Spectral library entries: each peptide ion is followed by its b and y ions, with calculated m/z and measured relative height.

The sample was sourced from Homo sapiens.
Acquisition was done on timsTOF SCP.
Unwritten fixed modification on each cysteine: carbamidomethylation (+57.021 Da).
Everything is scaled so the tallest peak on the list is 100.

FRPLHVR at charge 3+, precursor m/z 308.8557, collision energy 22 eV
274.187;100[y2]  304.177;39[b2]  411.246;88[y3]  514.314;89[b4]
524.330;87[y4]  621.383;34[y5]

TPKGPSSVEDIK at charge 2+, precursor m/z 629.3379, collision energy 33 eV
260.197;100[y2]  327.203;61[b3]  375.224;72[y3]  384.224;89[b4]
481.277;57[b5]  504.266;64[y4]  568.309;22[b6]  655.341;61[b7]
690.367;73[y6]  754.409;60[b8]  777.399;71[y7]  874.452;45[y8]
883.452;25[b9]  931.473;48[y9]  998.479;66[b10]  1059.568;61[y10]
1111.563;79[b11]  1156.621;34[y11]

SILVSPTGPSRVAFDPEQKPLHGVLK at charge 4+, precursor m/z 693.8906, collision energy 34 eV
201.123;12[b2]  260.197;18[y2]  314.207;37[b3]  359.265;10[y3]
382.245;12[y7^2+]  413.276;19[b4]  416.287;10[y4]  446.292;17[y8^2+]
500.308;7[b5]  510.322;14[y9^2+]  553.346;10[y5]  574.843;8[y10^2+]
623.369;100[y11^2+]  666.430;7[y6]  680.883;10[y12^2+]  754.417;8[y13^2+]
763.482;31[y7]  789.936;3[y14^2+]  839.470;7[y15^2+]  852.483;14[b9]
891.577;13[y8]  1009.563;8[y18^2+]  1019.636;14[y9]  1038.073;8[y19^2+]
1088.597;5[y20^2+]  1110.605;1[b21^2+]  1137.124;1[y21^2+]  1148.679;7[y10]
1180.640;5[y22^2+]  1230.174;8[y23^2+]  1245.731;4[y11]  1360.758;3[y12]

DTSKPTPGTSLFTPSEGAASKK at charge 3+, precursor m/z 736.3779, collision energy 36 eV
432.209;45[b4]  437.735;60[y9^2+]  529.262;15[b5]  561.336;41[y6]
561.793;70[y11^2+]  616.812;70[b12^2+]  630.309;41[b6]  667.335;100[b13^2+]
874.463;50[y9]  885.431;39[b9]  972.463;39[b10]  975.511;55[y10]
1085.547;34[b11]  1122.579;46[y11]  1480.764;25[y15]

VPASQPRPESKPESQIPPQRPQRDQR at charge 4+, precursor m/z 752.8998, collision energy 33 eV
303.178;42[y2]  355.198;42[b4]  418.204;58[y3]  589.320;62[b11^2+]
639.345;67[y10^2+]  695.887;80[y11^2+]  702.364;100[y5]  867.953;92[y14^2+]
916.480;60[y15^2+]  963.508;24[b18^2+]

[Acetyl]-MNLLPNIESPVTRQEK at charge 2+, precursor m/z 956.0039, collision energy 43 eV
288.101;81[b2]  401.185;33[b3]  514.269;80[b4]  661.363;100[y5]
857.484;34[y7]  944.516;38[y8]  967.492;35[b8]  1073.559;36[y9]
1397.738;30[y12]

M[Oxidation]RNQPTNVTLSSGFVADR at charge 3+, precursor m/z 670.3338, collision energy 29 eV
361.183;41[y3]  372.677;60[b6^2+]  418.187;30[b3]  460.251;41[y4]
479.232;90[b8^2+]  529.756;49[b9^2+]  546.245;38[b4]  586.298;60[b10^2+]
607.320;57[y5]  629.814;72[b11^2+]  664.341;43[y6]  673.330;100[b12^2+]
751.373;38[y7]  775.375;44[b14^2+]  838.405;35[y8]  858.389;40[b7]
951.489;42[y9]  957.457;44[b8]  1052.537;46[y10]  1151.605;44[y11]

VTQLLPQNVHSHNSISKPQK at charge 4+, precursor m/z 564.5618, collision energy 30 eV
372.224;57[y3]  442.266;79[b4]  555.350;49[b5]  563.304;54[y10^2+]
587.351;88[y5]  681.368;86[y12^2+]  700.435;23[y6]  734.886;46[b13^2+]
738.389;50[y13^2+]  778.402;100[b14^2+]  787.467;27[y7]  802.419;45[y14^2+]
850.945;71[y15^2+]  907.487;36[y16^2+]  1125.601;23[y10]

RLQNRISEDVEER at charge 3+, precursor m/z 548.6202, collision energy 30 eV
304.162;38[y2]  334.701;100[b5^2+]  391.243;20[b6^2+]  398.251;33[b3]
433.204;42[y3]  434.759;40[b7^2+]  499.281;38[b8^2+]  512.294;38[b4]
532.273;35[y4]  556.794;73[b9^2+]  606.328;37[b10^2+]  623.805;99[y10^2+]
647.299;30[y5]  670.849;39[b11^2+]  735.371;68[b12^2+]  744.376;63[y12^2+]
776.342;34[y6]  863.374;21[y7]  976.458;24[y8]

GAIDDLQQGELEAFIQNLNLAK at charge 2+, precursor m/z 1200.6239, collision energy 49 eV
218.150;51[y2]  331.234;50[y3]  357.177;71[b4]  445.277;79[y4]
472.204;45[b5]  558.361;32[y5]  585.288;27[b6]  672.404;41[y6]
713.346;100[b7]  800.462;38[y7]  841.405;42[b8]  898.427;15[b9]
913.547;46[y8]  1027.469;48[b10]  1060.615;28[y9]  1131.652;23[y10]
1140.553;36[b11]  1260.695;50[y11]  1269.596;23[b12]  1340.633;11[b13]
1487.701;43[b14]